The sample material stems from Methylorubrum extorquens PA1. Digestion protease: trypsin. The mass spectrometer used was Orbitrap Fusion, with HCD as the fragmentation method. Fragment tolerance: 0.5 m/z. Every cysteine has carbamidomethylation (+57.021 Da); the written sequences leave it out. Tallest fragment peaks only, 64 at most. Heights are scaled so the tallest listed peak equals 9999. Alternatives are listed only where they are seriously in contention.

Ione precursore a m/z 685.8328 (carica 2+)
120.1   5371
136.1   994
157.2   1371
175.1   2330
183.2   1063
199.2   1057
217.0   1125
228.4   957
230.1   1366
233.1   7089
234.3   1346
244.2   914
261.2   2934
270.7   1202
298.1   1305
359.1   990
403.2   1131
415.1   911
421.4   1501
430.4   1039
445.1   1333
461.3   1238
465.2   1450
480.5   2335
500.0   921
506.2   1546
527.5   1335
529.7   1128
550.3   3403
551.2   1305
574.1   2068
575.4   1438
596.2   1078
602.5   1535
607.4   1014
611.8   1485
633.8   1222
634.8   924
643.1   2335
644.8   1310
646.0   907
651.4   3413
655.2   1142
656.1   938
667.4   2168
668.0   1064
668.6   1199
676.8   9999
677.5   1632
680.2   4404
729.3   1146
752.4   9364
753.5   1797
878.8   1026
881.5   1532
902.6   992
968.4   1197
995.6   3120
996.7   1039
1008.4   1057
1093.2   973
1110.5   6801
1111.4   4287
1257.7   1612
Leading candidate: IFDNETTFEVR
Match confidence: very strong
Competing matches: n/a
Mods: none | Formula: C61H91N15O21 | Error: -0.3 ppm | Share of listed intensity explained: 53% | Backbone bonds with an ion: 9 of 10 | Observed mass: 1369.651 Da | Residues whose order the peaks leave open: E9-V10
Peak identities: 120.1 = F immonium; 157.2 = y1-H2O; 175.1 = y1; 233.1 = a2; 261.2 = b2; 403.2 = y3; 550.3 = y4; 551.2 = y4 13C; 651.4 = y5; 676.8 = prec-H2O++; 752.4 = y6; 753.5 = y6 13C; 881.5 = y7; 968.4 = b8; 995.6 = y8; 996.7 = y8 13C; 1110.5 = y9; 1111.4 = y9 13C; 1257.7 = y10